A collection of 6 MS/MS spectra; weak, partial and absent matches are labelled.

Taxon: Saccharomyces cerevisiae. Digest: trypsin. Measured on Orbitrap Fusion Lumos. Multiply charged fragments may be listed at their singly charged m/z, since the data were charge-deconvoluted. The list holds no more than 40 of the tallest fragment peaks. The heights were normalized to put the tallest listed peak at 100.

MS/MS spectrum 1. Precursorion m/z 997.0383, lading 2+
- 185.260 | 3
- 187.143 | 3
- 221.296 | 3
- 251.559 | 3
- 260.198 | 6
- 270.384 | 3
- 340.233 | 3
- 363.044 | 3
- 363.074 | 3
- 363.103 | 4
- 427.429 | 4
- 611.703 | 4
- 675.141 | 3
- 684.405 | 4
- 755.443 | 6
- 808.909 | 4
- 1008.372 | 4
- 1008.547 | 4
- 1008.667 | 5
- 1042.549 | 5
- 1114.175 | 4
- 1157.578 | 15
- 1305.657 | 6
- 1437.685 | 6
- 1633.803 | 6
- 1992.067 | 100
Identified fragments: y2+ (260.198) | b6+ (684.405) | b7+ (755.443) | b10+ (1042.549) | b11+ (1157.578) | b15+ (1633.803) | precursor+ (1992.067)
Interpretation: RVESIVAEASDFVTEVLK picked at isotope +1
ID confidence: 0.90
Also possible: none

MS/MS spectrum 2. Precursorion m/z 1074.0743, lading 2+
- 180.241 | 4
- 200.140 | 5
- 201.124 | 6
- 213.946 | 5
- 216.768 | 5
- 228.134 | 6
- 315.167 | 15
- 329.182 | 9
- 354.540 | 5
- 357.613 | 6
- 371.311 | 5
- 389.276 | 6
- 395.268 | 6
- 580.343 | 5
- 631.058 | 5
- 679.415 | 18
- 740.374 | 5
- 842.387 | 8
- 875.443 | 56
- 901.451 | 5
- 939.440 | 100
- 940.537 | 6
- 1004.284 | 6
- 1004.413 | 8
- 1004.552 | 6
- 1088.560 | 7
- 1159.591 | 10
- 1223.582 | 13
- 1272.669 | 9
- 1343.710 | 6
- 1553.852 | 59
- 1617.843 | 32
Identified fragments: b2+ (201.124) | b3+ (315.167) | internal NIT (329.182) | internal PLAL (395.268) | internal PLALAN (580.343) | y6+ (842.387) | y7-CH4SO+ (875.443) | y7+ (939.440) | y9-CH4SO+ (1088.560) | y10-CH4SO+ (1159.591) | y10+ (1223.582) | y11-CH4SO+ (1272.669) | y12-CH4SO+ (1343.710) | y14-CH4SO+ (1553.852) | y14+ (1617.843)
Interpretation: TVNITPLALANVPPPM(ox)YYR picked at isotope +1
ID confidence: 0.90
Also possible: none

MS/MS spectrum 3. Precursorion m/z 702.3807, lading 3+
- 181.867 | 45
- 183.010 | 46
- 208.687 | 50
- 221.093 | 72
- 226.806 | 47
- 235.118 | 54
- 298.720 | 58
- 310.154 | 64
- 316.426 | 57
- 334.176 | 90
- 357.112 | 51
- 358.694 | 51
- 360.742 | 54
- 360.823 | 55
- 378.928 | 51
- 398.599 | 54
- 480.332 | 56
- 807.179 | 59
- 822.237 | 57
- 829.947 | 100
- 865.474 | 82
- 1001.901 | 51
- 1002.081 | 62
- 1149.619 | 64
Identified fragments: b2+ (221.093) | y2-H2O+ (235.118) | y3+ (310.154) | b3+ (334.176) | y15++ (829.947) | y8+ (865.474)
Interpretation: YGILSIDDLIHEIITVGPH
ID confidence: 0.85
Also possible: none

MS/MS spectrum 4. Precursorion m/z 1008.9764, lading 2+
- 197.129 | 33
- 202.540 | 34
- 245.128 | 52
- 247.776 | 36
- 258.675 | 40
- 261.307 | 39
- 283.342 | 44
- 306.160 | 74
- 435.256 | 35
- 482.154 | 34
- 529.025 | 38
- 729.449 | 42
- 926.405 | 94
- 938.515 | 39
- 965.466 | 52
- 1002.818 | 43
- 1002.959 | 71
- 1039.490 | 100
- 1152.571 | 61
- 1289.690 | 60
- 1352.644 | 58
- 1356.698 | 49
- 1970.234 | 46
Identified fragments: y2+ (306.160) | y8+ (926.405) | y9+ (1039.490) | y10+ (1152.571) | y12+ (1352.644)
Interpretation: YTNDGLEAIIFTAEGDMR picked at isotope +1
ID confidence: 0.90
Also possible: none

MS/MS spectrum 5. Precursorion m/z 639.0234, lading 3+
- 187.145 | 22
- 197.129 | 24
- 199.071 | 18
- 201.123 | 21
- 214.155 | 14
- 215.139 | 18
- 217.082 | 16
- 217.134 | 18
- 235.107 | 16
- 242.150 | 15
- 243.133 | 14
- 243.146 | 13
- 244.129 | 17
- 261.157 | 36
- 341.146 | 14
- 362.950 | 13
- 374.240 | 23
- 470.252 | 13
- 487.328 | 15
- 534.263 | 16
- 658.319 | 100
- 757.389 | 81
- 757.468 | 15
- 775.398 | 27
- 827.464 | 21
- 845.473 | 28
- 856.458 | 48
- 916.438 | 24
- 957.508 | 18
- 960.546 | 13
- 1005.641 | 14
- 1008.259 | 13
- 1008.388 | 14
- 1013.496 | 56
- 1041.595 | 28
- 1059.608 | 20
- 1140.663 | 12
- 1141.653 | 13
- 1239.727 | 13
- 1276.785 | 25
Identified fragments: internal TL-CO (187.145) | internal T(-h2o)L (197.129) | internal SE-H2O (199.071) | internal IS (201.123) | a2+ (214.155) | internal TL (215.139) | internal SE (217.082) | b2+ (242.150) | internal LE (243.133) | y2-H2O+ (243.146) | y2-NH3+ (244.129) | y2+ (261.157) | y3+ (374.240) | y4+ (487.328) | b6-H2O+ (658.319) | b7-H2O+ (757.389) | b7+ (775.398) | y7-H2O+ (827.464) | y7+ (845.473) | b8-H2O+ (856.458) | b9+ (957.508) | y9+ (1041.595) | y10+ (1140.663) | y11+ (1239.727)
Interpretation: QISEFAVVT(-h2o)LEQTLINK
ID confidence: 0.70
Also possible: QISEFAVVTLEQT(-h2o)LINK (confidence 0.05)
Same sequence; the site is what is uncertain.

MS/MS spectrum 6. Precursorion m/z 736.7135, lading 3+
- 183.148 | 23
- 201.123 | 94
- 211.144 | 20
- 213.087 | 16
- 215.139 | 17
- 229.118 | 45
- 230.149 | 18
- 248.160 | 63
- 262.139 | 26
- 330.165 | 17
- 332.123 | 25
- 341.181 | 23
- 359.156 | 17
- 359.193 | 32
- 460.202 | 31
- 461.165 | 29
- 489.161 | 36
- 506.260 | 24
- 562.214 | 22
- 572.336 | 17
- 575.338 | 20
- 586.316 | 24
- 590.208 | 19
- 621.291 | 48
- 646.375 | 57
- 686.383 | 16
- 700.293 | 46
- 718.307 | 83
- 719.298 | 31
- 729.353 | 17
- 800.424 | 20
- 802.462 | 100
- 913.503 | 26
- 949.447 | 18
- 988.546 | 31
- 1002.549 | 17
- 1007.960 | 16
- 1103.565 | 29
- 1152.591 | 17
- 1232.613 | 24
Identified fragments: a2+ (201.123) | b2+ (229.118) | y2+ (262.139) | y5+ (575.338) | y6+ (646.375) | y8+ (802.462) | y9+ (988.546) | y10+ (1103.565) | y11+ (1232.613)
Interpretation: DIIGYQTAIEDWGVASLIDK picked at isotope +1
ID confidence: 0.90
Also possible: none